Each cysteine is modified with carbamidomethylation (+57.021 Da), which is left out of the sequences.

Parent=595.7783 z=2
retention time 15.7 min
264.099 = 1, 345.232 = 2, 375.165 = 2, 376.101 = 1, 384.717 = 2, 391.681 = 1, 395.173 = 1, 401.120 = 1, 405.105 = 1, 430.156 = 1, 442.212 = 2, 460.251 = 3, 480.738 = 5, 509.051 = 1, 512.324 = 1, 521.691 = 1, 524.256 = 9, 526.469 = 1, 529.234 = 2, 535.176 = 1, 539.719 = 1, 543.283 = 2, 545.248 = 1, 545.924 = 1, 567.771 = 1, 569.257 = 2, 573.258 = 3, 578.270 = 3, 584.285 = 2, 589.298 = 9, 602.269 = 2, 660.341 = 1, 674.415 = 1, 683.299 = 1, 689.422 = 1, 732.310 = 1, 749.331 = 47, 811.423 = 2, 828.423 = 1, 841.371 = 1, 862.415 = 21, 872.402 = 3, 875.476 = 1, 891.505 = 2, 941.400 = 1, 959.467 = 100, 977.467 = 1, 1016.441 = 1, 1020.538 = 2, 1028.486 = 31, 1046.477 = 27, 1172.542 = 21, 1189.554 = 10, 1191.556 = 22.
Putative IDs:
  GSSPICEDIGR (almost certain)
Mods: only the fixed ones
Elemental formula: C47H79N15O19S
Calculated mass: 1189.5397 Da
Precursor error: +1.9 ppm
Explained intensity: 60%
Cleavages seen: 7 of 10
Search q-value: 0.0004
Peptide ends: one end was not made by the enzyme
Peaks accounted for:
y_3: 345.232
y_6^2: 375.165
y_4: 460.251
y_5: 589.298
b_6: 602.269
y_6-NH3: 732.310
y_6: 749.331
y_7: 862.415
b_9-H2O: 941.400
y_8: 959.467
b_10: 1016.441
y_9-H2O: 1028.486

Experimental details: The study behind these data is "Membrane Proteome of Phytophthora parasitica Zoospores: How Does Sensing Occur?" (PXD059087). The sample originates from Phytophthora nicotianae. Flagella and cell bodies separated, membrane proteins enriched (Mem-PER kit), SDS-PAGE gel bands trypsin-digested, C18 desalted; nanoElute C18 Aurora column, timsTOF Pro, positive DDA-PASEF, PEAKS label-free quantification. Proteins were digested with trypsin. Measured on timsTOF Pro.